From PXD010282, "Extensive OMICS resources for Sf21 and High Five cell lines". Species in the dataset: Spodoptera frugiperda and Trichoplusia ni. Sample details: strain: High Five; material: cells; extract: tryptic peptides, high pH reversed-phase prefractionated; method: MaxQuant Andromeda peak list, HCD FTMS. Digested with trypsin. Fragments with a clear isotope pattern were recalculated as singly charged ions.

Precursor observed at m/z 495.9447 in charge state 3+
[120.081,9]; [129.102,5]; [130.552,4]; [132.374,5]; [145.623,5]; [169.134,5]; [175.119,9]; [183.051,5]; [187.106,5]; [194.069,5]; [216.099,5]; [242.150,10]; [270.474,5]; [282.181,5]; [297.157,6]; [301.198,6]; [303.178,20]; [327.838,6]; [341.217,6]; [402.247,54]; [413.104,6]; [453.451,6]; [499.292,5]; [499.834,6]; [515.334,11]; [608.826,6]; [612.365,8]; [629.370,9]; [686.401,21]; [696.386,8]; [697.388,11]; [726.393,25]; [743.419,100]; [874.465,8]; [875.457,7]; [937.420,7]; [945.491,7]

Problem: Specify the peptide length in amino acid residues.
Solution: It contains 14 residues.

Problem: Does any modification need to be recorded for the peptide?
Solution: None to report.

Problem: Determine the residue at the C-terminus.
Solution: The residue is arginine (R).

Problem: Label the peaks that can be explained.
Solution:
743.419: b7
402.247: y3
726.393: b7-NH3
686.401: y6
303.178: y2
515.334: y4
242.150: b2
175.119: y1
629.370: y5
612.365: b6
874.465: y8
945.491: y9
341.217: LVQ internal
187.106: SV internal
216.099: QS internal

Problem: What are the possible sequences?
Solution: IQSVLAMGGNLVQR (0.99)

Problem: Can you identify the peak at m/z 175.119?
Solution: The peak at m/z 175.119 belongs to y1, i.e. the last residue (R), charge 1+.